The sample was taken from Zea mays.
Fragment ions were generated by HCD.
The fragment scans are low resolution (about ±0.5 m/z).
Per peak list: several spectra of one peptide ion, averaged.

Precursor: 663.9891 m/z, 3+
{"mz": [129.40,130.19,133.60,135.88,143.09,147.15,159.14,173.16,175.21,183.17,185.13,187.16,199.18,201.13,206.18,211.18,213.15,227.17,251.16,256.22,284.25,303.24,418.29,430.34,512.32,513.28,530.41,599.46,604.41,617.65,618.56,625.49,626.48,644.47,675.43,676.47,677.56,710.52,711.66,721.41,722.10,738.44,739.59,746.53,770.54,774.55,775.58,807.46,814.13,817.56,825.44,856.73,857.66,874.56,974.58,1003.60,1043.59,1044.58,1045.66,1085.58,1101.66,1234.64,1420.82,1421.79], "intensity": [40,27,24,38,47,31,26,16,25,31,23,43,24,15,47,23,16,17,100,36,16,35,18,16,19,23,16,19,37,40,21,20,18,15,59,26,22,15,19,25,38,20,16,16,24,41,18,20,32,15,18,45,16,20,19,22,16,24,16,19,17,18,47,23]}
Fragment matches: y1 +K (147.15), y3 +GV (303.24), y4 +D (418.29), y5 +W (604.41), y6 +A (675.43), y7 +V (774.55), y9 +SL (974.58), y13 (1420.82), y16++ +PGH (856.73), y14-H2O++ (770.54), a2 (251.16), W immonium (159.14), y6 isotope (676.47), y7 isotope (775.58), y13 isotope (1421.79)
Sequence: MFPGHPDYASLVAWDGVK 0.99
Molecular formula: C93H132N22O25S